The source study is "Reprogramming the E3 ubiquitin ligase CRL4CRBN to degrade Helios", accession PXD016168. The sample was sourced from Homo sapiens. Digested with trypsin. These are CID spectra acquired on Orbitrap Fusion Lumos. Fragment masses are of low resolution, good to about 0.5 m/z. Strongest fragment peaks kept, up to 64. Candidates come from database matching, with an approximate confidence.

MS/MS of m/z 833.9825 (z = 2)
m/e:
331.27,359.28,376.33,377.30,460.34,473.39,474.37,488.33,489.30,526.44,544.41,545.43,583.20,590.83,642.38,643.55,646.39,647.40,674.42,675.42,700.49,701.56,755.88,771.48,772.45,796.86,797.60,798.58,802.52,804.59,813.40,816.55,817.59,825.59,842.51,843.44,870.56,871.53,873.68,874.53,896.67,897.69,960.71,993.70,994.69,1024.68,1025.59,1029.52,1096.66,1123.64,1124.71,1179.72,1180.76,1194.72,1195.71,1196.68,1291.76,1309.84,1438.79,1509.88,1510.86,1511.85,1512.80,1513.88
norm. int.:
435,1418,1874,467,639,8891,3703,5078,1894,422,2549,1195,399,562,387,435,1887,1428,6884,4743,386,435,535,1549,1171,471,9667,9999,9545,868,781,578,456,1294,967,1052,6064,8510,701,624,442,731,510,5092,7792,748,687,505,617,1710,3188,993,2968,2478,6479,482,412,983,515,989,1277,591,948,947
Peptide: [TMT6plex]-EEWPVPGVAPK[TMT6plex]
ID confidence: near certain
Mods: a TMT 6/10/11-plex tag on the N-terminus and a TMT 6/10/11-plex tag on K11; Chemical formula: C73[13C]8H125N15[15N]2O20; Error: +0.5 ppm; Bonds covered: 10 of 10; Organism: Homo sapiens
Matched peaks:
797.60 y6
473.39 y2
674.42 b3
870.56 b5
993.70 y8
488.33 b2
474.37 y2 isotope
544.41 y3
1194.72 b9
489.30 b2 isotope
646.39 a3
376.33 y1
1123.64 b8
771.48 b4
359.28 b1
545.43 y3 isotope
1179.72 y9
842.51 a5
1024.68 b7
460.34 a2
377.30 y1 isotope
896.67 y7
331.27 a1
643.55 y4
526.44 y3-H2O
700.49 y5